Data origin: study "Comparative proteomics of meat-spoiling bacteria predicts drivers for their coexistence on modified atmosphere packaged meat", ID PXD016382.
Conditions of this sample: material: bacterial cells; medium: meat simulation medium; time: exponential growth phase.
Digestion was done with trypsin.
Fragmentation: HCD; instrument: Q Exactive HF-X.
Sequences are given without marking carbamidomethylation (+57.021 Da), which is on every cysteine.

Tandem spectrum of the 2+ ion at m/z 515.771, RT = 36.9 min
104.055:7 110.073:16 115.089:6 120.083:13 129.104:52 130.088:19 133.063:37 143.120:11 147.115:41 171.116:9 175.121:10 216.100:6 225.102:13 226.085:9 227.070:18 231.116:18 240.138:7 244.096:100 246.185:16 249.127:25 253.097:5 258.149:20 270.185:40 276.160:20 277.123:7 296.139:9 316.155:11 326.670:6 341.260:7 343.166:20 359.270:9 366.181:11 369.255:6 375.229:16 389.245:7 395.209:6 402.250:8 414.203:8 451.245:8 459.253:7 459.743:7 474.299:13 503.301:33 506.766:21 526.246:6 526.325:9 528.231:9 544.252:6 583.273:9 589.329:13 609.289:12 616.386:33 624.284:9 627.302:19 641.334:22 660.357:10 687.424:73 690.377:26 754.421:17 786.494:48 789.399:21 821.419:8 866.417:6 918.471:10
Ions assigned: 110.073 -> imm. H | 120.083 -> imm. F | 129.104 -> y1-H2O | 130.088 -> y1-NH3 | 147.115 -> y1 | 249.127 -> a2 | 258.149 -> y2-H2O | 276.160 -> y2 | 277.123 -> b2 | 366.181 -> internal-IDH | 389.245 -> y3 | 451.245 -> y7²⁺ | 506.766 -> precursor-H2O²⁺ | 624.284 -> b5-H2O | 641.334 -> y5 | 754.421 -> y6 | 866.417 -> b7-H2O
Peptide candidates: {"EFIDHLEK": "confident, 99%"}
PTMs: none; Monoisotopic mass: 1029.5131 Da; Bond coverage: 6 of 7; Stretches of unproven order: D4-H5